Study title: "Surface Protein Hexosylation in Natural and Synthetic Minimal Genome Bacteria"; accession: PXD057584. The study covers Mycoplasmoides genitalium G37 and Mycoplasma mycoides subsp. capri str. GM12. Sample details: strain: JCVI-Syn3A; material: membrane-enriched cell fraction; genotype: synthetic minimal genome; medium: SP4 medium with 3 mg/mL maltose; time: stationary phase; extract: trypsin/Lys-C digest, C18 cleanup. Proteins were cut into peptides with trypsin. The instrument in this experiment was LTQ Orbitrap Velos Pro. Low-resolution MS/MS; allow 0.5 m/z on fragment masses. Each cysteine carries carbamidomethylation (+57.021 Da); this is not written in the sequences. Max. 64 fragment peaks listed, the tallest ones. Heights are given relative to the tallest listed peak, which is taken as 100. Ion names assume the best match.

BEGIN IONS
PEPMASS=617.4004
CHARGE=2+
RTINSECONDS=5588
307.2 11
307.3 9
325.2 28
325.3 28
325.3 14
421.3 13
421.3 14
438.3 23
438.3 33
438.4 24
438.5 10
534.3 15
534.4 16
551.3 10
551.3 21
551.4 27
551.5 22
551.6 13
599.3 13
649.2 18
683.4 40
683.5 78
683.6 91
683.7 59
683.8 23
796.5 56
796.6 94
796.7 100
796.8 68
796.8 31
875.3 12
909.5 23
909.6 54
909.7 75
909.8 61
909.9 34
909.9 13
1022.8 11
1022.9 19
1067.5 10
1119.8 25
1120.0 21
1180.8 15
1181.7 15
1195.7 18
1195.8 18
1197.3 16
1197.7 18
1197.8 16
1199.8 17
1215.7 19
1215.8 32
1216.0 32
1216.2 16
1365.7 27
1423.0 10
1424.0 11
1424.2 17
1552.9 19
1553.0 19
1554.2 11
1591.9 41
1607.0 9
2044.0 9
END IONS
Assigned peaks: 683.6 -> y6, 796.7 -> y7 +I, 909.7 -> y8 +I, 1022.9 -> y9 +L, 1119.8 -> y10 +P, 325.3 -> b3 +NPL, 438.3 -> b4 +I, 551.4 -> b5 +I, 307.2 -> b3-H2O, 421.3 -> b4-NH3, 534.4 -> b5-NH3
Suggested sequence: NPLIIPVILNK
Probability correct: 90%
Next best: n/a
Elemental formula: C59H104N14O14; Mass error: +0.5 ppm; Matched intensity: 25%; Backbone bonds with an ion: 5 of 10; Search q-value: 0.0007; Protein: Ribonuclease J (rnjA, A0AAE2EID4); Location: 598-608; Residues the ladder does not order: P6-K11